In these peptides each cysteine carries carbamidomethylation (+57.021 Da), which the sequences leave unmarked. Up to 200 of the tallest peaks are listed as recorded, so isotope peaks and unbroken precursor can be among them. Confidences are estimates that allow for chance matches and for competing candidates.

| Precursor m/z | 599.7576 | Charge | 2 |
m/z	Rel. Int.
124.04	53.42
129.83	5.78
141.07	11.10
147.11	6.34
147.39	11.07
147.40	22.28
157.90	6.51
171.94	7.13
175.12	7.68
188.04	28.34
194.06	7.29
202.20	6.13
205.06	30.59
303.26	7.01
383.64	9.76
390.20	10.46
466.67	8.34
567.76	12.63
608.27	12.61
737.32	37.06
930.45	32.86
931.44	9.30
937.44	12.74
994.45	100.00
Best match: GM(ox)GSLEAM(ox)ENK
Assignment confidence: near certain
Other possibilities: none close
Modifications: oxidation on M2 and oxidation on M8 | Elemental formula: C46H79N13O20S2 | Share of listed intensity explained: 58% | Bonds covered: 6 of 10 | Observed mass: 1197.501 Da
Labelled peaks: 994.45 (y9), 737.32 (y6), 930.45 (y9-CH4SO), 205.06 (b2), 937.44 (y8), 567.76 (p-CH4SO(2+)), 608.27 (y5), 141.07 (b2-CH4SO), 390.20 (y3), 147.11 (y1)

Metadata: Species in the dataset: Spodoptera frugiperda and Trichoplusia ni. Recorded for this sample: strain: High Five; material: cells; extract: tryptic peptides, high pH reversed-phase prefractionated; method: MaxQuant Andromeda peak list, HCD FTMS. Digestion of the proteins employed trypsin. Fragment m/z values are singly charged equivalents where a charge could be assigned, and as recorded otherwise.